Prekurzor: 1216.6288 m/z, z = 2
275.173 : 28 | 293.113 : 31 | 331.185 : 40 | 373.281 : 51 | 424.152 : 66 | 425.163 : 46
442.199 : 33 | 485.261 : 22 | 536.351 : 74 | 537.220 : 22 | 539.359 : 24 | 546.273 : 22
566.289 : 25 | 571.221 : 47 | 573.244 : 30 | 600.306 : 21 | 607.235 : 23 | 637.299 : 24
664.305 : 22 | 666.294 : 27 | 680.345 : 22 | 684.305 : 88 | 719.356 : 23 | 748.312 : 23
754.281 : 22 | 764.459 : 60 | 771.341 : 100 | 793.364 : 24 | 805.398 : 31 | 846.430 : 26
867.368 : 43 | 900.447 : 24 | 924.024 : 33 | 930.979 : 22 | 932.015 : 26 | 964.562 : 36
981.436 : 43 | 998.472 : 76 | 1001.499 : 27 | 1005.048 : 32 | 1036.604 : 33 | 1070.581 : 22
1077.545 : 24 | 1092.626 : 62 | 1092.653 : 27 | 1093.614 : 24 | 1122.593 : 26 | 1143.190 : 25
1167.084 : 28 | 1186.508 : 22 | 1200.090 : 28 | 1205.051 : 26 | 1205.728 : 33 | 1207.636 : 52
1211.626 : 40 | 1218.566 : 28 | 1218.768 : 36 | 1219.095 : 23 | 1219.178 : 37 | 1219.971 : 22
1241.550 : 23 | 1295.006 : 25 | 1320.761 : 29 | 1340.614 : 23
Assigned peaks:
- y3, 373.281
- y4, 536.351
- y6, 764.459
- y8, 964.562
- y10, 1092.626
- y11, 1205.728
- y18(2+), 1005.048
- y19(2+), 1070.581
- b2, 293.113
- b3, 424.152
- b4, 571.221
- b5, 684.305
- b6, 771.341
- b8, 998.472
- b11, 1340.614
- b5-18, 666.294
- b7-18, 867.368
- b8-17, 981.436
- prec-18(2+), 1207.636
Proposed sequence: EYMFLSNIDNLGATVDLYILK (confidence 0.99)
Calculated mass: 2431.2345 Da | Mass error: +3.5 ppm | Explained intensity: 44% | Backbone bonds with an ion: 12 of 20 | Neutral mass: 2431.243 Da

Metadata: This sample is of Adineta vaga origin. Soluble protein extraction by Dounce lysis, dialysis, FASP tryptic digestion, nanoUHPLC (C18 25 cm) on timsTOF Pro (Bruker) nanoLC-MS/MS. Sample details: material: whole animal soluble protein extract. Enzymatic digestion was performed using trypsin. Instrument | timsTOF Pro.